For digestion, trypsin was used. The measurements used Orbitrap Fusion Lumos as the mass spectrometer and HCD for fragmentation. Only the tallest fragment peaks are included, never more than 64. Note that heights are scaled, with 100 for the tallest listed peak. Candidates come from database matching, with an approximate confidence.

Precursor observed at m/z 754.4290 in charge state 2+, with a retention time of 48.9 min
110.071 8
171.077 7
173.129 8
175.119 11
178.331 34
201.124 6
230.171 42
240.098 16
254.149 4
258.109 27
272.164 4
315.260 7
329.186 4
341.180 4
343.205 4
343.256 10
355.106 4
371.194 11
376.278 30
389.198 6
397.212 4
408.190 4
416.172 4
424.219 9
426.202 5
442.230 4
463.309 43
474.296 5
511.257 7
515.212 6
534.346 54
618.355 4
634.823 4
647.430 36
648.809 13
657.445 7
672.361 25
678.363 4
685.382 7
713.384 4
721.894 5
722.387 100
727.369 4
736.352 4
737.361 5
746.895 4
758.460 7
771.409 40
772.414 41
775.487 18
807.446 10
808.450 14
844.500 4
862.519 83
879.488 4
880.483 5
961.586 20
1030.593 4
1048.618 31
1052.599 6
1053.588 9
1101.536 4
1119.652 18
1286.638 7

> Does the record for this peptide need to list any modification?
Yes, record a TMT 6/10/11-plex tag on K13.

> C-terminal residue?
Lysine, symbol K.

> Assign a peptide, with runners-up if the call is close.
  STSLASVSQLASK(+229.16), 99%

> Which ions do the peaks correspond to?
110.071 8 ?
171.077 7 b2-18
173.129 8 int. SL-28
175.119 11 ?
178.331 34 ?
201.124 6 int. SL
230.171 42 cleaved tag
240.098 16 ?
254.149 4 ?
258.109 27 b3-18
272.164 4 ?
315.260 7 ?
329.186 4 ?
341.180 4 ?
343.205 4 ?
343.256 10 ?
355.106 4 ?
371.194 11 b4-18
376.278 30 y1
389.198 6 b4
397.212 4 ?
408.190 4 ?
416.172 4 ?
424.219 9 ?
426.202 5 ?
442.230 4 b5-18
463.309 43 y2
474.296 5 ?
511.257 7 ?
515.212 6 ?
534.346 54 y3
618.355 4 ?
634.823 4 ?
647.430 36 y4
648.809 13 ?
657.445 7 ?
672.361 25 ?
678.363 4 ?
685.382 7 ?
713.384 4 ?
721.894 5 ?
722.387 100 ?
727.369 4 ?
736.352 4 ?
737.361 5 ?
746.895 4 ?
758.460 7 y5-17
771.409 40 ?
772.414 41 ?
775.487 18 y5
807.446 10 ?
808.450 14 ?
844.500 4 y6-18
862.519 83 y6
879.488 4 ?
880.483 5 ?
961.586 20 y7
1030.593 4 ?
1048.618 31 y8
1052.599 6 ?
1053.588 9 ?
1101.536 4 ?
1119.652 18 y9
1286.638 7 ?

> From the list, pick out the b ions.
b4.

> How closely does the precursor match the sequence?
Theory gives m/z 754.4301; the error is then -1.4 ppm.

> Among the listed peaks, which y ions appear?
y1, y2, y3, y4, y5, y6, y7, y8 and y9.